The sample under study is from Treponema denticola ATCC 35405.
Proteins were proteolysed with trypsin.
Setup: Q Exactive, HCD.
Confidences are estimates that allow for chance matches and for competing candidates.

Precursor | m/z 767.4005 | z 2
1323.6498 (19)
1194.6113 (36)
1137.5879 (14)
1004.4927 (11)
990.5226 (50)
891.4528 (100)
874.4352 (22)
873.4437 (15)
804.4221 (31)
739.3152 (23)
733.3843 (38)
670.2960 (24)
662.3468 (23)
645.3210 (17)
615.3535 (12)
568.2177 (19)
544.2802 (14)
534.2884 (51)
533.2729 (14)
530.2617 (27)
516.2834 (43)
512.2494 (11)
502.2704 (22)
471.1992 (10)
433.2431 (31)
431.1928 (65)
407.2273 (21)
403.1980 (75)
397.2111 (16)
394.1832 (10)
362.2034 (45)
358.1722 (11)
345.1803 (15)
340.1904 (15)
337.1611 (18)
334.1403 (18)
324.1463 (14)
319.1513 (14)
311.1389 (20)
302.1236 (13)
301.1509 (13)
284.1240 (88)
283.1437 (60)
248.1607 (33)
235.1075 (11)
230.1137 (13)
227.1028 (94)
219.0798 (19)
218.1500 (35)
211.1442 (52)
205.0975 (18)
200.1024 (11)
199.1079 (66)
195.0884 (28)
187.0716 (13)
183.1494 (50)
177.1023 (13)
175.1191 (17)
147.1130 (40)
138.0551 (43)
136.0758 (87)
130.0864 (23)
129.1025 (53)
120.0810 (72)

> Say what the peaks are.
Imm-F: 120.0810
y1-H2O: 129.1025
y1-NH3: 130.0864
y1: 147.1130
internal-GF-CO: 177.1023
a2: 183.1494
internal-EG: 187.0716
internal-PE-CO: 199.1079
internal-AQ: 200.1024
internal-GF: 205.0975
b2: 211.1442
internal-PE: 227.1028
internal-QT: 230.1137
y2: 248.1607
internal-PEG: 284.1240
internal-AQT: 301.1509
internal-EGF: 334.1403
b3: 340.1904
y3-NH3: 345.1803
internal-SAAQ: 358.1722
y3: 362.2034
b4: 397.2111
internal-PEGF: 431.1928
y4: 433.2431
y5-H2O: 516.2834
internal-PEGFV: 530.2617
y5: 534.2884
b5: 544.2802
y6-NH3: 645.3210
y6: 662.3468
y7: 733.3843
y8: 804.4221
y9-H2O: 873.4437
y9-NH3: 874.4352
y9: 891.4528
y10: 990.5226
y11: 1137.5879
y12: 1194.6113
y13: 1323.6498

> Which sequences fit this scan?
LPEGFVSAAQTANTK
Confidence: high, 99%

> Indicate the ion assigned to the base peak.
That's y9 at m/z 891.4528, in other words the last 9 residues (SAAQTANTK), charge 1+.

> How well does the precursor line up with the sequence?
Compared with the calculated m/z (767.3990), the error amounts to +1.9 ppm.

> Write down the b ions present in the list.
b2, b3, b4 and b5.

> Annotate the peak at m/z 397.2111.
m/z 397.2111 is labelled b4, which refers to the first 4 residues (LPEG), charge 1+.